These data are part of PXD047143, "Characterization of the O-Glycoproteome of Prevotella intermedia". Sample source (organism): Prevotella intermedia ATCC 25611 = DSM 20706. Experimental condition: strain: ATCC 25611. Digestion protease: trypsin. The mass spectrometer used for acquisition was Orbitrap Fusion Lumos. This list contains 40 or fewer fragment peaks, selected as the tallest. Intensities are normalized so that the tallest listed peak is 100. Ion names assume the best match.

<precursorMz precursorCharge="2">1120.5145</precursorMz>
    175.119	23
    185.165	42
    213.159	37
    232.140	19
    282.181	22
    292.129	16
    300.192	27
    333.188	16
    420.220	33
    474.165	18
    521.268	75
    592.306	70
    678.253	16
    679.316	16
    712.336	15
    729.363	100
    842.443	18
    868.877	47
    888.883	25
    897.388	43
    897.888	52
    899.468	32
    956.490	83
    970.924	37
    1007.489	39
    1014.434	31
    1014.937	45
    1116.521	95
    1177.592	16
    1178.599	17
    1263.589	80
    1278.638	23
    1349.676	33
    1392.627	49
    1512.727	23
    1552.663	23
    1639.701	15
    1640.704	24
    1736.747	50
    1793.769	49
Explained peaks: {"175.12": "y1", "232.14": "y2", "333.19": "y3", "420.22": "y4", "521.27": "y5", "592.31": "y6", "729.36": "y7", "842.44": "y8", "899.47": "y9", "956.49": "y10", "1116.52": "y11", "1263.59": "y12", "1392.63": "y13", "1552.66": "y14", "1639.70": "y15", "1736.75": "y16", "868.88": "y16++", "1793.77": "y17", "897.39": "y17++", "970.92": "y18++", "1014.43": "y19++", "213.16": "b2", "300.19": "b3", "712.34": "y7-NH3", "888.88": "y17-NH3++", "282.18": "b3-H2O", "185.17": "a2", "292.13": "internal SFG", "474.17": "internal PSC(+57.02)E", "897.89": "y17++ isotope", "1014.94": "y19++ isotope", "1640.70": "y15 isotope"}
Peptide call: VISFGPSC(+57.02)EFC(+57.02)GGIHATSTGR
Est. probability: 0.99
Other contenders: none in contention
Formula: C95H146N28O31S2
Theoretical neutral mass: 2239.0150 Da
Precursor mass error: -0.3 ppm
Matched intensity: 88%
Bond coverage: 19 of 20
Protein match: Alanine--tRNA ligase (alaS, A0AAD1BIR5)
Residues: 683-703
Protein's organism: Prevotella intermedia
Order taken from the database: V1-I2